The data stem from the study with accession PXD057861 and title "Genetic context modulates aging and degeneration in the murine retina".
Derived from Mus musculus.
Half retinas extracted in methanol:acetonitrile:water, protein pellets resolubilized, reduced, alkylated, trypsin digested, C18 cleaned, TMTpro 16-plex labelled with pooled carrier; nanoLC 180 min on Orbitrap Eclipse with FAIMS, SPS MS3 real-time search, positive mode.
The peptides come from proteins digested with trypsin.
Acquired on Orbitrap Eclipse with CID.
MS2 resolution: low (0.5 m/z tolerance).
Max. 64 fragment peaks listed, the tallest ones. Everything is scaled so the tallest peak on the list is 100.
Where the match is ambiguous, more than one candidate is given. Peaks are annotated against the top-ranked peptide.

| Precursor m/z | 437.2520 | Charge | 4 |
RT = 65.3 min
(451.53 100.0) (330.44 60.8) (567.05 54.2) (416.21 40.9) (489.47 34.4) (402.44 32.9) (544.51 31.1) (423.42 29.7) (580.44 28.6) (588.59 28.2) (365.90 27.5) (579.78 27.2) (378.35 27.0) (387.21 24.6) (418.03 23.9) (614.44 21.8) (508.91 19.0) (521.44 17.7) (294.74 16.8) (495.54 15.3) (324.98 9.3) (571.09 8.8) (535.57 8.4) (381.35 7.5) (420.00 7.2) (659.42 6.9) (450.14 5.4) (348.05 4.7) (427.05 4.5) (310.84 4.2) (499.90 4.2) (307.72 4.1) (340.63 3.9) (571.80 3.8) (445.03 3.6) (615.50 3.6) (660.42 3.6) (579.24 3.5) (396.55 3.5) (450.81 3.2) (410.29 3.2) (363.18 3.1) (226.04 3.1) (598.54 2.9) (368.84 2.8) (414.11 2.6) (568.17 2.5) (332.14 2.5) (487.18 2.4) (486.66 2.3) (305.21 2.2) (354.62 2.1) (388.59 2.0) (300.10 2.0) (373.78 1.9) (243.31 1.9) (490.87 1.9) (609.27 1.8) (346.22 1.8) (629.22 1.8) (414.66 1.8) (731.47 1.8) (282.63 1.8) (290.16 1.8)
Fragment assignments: 451.53 [y1]; 330.44 [b4²⁺]; 567.05 [b8²⁺]; 489.47 [b2]; 544.51 [y6²⁺]; 588.59 [b3]; 365.90 [b5²⁺]; 579.78 [y7²⁺]; 614.44 [y2]; 508.91 [y5²⁺]; 659.42 [b4]; 615.50 [y2 iso1]; 660.42 [b4 iso1]
Hits:
1) (+304.21)-IAVAAQNC(+57.02)YK(+304.21)	99%
Mods: a TMTpro tag on the N-terminus, carbamidomethylation on C8 and a TMTpro tag on K10
Formula: C65[13C]14H130N16[15N]4O21S
Mass error: -0.1 ppm
Matched intensity: 51%
Cleavages seen: 6 of 9
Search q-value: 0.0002
Taxon: Mus musculus
Precursor neutral mass: 1744.979 Da